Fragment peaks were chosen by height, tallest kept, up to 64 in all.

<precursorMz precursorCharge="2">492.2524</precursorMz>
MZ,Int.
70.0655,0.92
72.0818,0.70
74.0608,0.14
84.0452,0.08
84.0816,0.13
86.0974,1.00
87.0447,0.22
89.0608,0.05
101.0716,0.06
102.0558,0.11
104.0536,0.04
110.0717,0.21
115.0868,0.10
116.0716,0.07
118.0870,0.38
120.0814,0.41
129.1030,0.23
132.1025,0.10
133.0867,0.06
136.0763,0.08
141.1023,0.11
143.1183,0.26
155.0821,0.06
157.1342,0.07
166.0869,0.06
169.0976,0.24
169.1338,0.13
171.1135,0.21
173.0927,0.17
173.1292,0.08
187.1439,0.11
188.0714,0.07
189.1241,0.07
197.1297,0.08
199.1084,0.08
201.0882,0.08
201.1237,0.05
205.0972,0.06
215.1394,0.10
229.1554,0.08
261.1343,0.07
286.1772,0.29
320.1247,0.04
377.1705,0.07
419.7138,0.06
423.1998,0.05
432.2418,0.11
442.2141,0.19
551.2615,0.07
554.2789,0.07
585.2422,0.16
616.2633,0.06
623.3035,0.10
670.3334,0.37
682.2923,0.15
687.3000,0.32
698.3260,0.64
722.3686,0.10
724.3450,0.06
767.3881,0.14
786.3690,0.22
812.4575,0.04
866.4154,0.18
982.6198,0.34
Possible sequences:
#1 FQDHGLPAV 95%
Modifications: none
Formula: C45H66N12O13
Error: +3.1 ppm
Intensity explained: 54%
Cleavages seen: 4 of 8
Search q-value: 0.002
Measured neutral mass: 982.490 Da
Peak identities: L/I immonium (86.0974), P immonium (70.0655), V immonium (72.0818), b6 (698.3260), F immonium (120.0814), y1 (118.0870), a6 (670.3334), y3 (286.1772), internal PA (169.0976), H immonium (110.0717), y2-H2O (171.1135), b8 (866.4154), b5 (585.2422), internal PA-CO (141.1023), Q-NH3 immonium (84.0452), y2 (189.1241), Q immonium (101.0716), internal DHGL (423.1998)

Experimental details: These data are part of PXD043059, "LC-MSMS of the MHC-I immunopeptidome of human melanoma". Sampled organism(s): Homo sapiens. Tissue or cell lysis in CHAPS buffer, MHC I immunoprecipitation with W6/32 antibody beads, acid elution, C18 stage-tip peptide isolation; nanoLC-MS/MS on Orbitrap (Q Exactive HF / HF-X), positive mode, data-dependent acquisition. The sample: extract: MHC class I immunoprecipitated peptides. The peptides under study were measured in the absence of a protease digestion step.